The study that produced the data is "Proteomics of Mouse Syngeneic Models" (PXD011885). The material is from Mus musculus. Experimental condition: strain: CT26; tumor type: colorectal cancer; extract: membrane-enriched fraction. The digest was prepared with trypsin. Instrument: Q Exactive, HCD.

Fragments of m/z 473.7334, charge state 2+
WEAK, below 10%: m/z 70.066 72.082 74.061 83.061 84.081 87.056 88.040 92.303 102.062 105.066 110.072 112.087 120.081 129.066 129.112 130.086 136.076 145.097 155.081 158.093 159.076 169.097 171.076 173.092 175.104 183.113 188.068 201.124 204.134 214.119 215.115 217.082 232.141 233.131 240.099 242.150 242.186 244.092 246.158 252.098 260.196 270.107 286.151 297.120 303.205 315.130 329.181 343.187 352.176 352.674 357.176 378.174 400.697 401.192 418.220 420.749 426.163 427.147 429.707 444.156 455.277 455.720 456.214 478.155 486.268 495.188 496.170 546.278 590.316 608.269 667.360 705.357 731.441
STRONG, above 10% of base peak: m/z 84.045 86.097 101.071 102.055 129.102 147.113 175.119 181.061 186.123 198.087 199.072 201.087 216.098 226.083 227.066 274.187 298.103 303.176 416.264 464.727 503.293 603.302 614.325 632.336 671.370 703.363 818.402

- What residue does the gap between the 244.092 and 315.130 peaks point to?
  That is a gap of 71.038, so it matches alanine (A) (residue mass 71.037).

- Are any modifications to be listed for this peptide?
  No, nothing to report.

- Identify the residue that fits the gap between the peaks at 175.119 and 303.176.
  gap=128.057; residue=glutamine (Q); residue mass=128.059

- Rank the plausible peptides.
  QDAESLQR (99%)

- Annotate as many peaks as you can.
  84.045: imm E-18; 86.097: imm L/I; 88.040: imm D; 101.071: a1; 102.055: imm E; 112.087: imm R-17; 129.112: imm R; 158.093: y1-17; 173.092: int(AE-28); 175.119: y1; 183.113: int(SL-18); 199.072: int(ES-18); 201.087: int(AE); 201.124: int(SL); 216.098: a2; 217.082: int(ES); 226.083: b2-18; 227.066: b2-17; 242.150: int(LQ); 244.092: b2; 286.151: y2-17; 297.120: b3-18; 298.103: b3-17; 303.176: y2; 315.130: b3; 329.181: int(SLQ); 343.187: y6-18^2; 400.697: y7-18^2; 401.192: y7-17^2; 416.264: y3; 426.163: b4-18; 427.147: b4-17; 464.727: precursor-18^2; 486.268: y4-17; 503.293: y4; 614.325: y5-18; 632.336: y5; 818.402: y7

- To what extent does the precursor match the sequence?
  From the calculated m/z, 473.7331, an error of +0.7 ppm follows.

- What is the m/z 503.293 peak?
  The signal at m/z 503.293 corresponds to y4, namely the last 4 residues (SLQR), charge 1+.

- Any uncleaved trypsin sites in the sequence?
  No site was missed.

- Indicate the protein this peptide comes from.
  Farnesyl pyrophosphate synthase (Fdps, Q920E5), residues 77 to 84.